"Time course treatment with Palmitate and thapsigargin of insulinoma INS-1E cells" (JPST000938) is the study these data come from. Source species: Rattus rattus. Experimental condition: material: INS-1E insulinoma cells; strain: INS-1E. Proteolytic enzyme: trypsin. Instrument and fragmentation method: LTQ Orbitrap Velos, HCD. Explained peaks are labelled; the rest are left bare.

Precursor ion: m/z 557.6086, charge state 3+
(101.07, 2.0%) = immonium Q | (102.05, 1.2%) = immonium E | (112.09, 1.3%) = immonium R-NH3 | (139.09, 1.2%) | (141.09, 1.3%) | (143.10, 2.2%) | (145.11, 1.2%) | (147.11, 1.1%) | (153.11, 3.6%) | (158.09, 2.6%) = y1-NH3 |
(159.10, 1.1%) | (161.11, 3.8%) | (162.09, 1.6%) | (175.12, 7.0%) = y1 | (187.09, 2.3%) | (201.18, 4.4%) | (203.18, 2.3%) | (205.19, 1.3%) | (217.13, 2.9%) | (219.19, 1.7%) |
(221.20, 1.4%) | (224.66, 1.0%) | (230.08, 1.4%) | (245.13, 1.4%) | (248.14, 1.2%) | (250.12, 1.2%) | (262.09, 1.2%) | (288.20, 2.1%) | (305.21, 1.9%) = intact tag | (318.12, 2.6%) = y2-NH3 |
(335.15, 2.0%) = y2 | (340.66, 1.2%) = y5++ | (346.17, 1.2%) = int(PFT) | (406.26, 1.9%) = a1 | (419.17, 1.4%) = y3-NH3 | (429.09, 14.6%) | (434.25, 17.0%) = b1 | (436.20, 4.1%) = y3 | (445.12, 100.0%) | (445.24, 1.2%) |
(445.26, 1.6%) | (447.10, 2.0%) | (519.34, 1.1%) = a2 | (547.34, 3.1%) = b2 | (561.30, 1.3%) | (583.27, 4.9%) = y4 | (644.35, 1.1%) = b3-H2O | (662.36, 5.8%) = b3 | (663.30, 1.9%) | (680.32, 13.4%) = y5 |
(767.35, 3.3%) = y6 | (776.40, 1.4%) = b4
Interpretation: [+304.2054]-ELDNQSPFTC[+57.0215]R
Match confidence: secure
Molecular formula: C63[13C]7H111N20[15N]O24S | Monoisotopic mass: 1669.8037 Da | Precursor error: +0.2 ppm | Explained intensity: 33% | Backbone bonds with an ion: 10 of 10 | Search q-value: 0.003 | Protein match: Alpha-1B-glycoprotein (A1bg, Q9EPH1) | Residues: 283-293 | Stretches of unproven order: none